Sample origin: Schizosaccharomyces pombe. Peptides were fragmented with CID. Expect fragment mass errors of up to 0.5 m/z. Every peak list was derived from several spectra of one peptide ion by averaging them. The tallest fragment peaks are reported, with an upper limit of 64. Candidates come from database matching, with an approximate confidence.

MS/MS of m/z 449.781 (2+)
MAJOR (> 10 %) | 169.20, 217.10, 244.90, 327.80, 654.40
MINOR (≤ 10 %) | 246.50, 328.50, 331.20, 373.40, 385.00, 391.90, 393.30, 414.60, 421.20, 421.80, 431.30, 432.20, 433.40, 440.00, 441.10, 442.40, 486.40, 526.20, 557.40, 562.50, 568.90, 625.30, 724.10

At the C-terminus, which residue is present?
R, arginine.

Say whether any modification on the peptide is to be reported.
No, nothing to report.

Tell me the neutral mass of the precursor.
897.547 Da. Working: subtract the proton mass 1.00728 from the m/z, then multiply by 2.

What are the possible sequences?
1. IMPAIVVR: high, 99%

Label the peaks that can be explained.
373.40: y(3); 486.40: y(4); 557.40: y(5); 654.40: y(6); 327.80: y(6)++; 244.90: b(2); 217.10: a(2)